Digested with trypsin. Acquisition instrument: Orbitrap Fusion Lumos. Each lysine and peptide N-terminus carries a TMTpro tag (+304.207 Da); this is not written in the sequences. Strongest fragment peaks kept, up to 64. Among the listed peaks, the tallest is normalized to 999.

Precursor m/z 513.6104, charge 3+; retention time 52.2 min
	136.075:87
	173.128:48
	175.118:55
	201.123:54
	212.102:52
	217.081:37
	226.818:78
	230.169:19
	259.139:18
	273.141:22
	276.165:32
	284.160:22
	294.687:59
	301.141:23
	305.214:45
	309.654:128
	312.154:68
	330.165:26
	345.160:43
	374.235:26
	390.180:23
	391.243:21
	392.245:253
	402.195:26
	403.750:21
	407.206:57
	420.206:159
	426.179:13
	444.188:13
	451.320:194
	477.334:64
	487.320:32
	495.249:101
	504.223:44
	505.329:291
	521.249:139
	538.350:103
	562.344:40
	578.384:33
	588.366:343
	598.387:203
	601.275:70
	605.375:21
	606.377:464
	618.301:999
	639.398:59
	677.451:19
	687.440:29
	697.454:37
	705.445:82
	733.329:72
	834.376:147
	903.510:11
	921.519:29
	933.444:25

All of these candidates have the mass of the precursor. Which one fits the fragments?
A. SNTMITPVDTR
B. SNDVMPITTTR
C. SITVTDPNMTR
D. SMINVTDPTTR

Choice C, SITVTDPNMTR.

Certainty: 99%
Labelled peaks: {"int. TV-CO": 173.128, "y1": 175.118, "int. TV": 201.123, "int. PN": 212.102, "int. TD": 217.081, "y2-NH3": 259.139, "y2": 276.165, "y5-NH3 2+": 301.141, "tag ion": 305.214, "y5 2+": 309.654, "y3-NH3": 390.180, "b1": 392.245, "y3": 407.206, "int. PNMT": 444.188, "a2": 477.334, "b2-H2O": 487.320, "y4-NH3": 504.223, "b2": 505.329, "y4": 521.249, "a3": 578.384, "b3-H2O": 588.366, "y5-NH3": 601.275, "b3": 606.377, "y5": 618.301, "a4": 677.451, "b4-H2O": 687.440, "b4": 705.445, "y6": 733.329, "y7": 834.376, "b6-H2O": 903.510, "b6": 921.519, "y8": 933.444}